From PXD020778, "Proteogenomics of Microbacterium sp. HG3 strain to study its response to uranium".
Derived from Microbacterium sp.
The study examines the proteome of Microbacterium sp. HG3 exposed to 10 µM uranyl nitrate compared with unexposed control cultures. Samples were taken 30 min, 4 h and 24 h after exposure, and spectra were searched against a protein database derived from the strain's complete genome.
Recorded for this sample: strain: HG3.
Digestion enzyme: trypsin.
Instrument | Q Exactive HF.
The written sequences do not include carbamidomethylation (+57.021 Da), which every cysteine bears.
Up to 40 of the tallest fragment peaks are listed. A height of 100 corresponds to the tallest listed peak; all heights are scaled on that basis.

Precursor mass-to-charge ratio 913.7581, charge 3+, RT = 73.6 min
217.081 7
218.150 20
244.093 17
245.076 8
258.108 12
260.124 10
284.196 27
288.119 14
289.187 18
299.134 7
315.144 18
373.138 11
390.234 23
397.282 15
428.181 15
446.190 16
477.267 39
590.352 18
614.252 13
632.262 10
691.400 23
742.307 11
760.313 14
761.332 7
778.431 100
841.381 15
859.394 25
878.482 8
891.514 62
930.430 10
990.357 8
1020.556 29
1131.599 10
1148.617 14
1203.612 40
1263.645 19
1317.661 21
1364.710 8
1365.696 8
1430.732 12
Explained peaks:
- int. TD, 217.081
- y2, 218.150
- int. EN, 244.093
- int. DE, 245.076
- int. QE, 258.108
- b3, 260.124
- int. TGE, 288.119
- y3, 289.187
- b4-H2O, 299.134
- int. WQ, 315.144
- int. DQE, 373.138
- y4, 390.234
- b5-H2O, 428.181
- b5, 446.190
- y5, 477.267
- y6, 590.352
- b6-H2O, 614.252
- b6, 632.262
- y7, 691.400
- y8, 778.431
- b8-H2O, 841.381
- b8, 859.394
- y9, 891.514
- b9, 930.430
- y10, 1020.556
- y11-NH3, 1131.599
- y11, 1148.617
- y12, 1263.645
Rank 1: SATGEWQVADENSTDQEISTLSTAAK
ID confidence: almost certain
Next best: none
Modified residues: none; Error: +0.2 ppm; Explained intensity: 77%; Residues the ladder does not order: S1-T3, G4-E5, Q7-V8, D10-T14, A25-K26
Further peaks fit a co-eluting peptide: ALVIINPNNPTGVVYSR (2+, m/z 914.01): b3 284.196, b4 397.282, y11 1203.612, y12 1317.661, y13 1430.732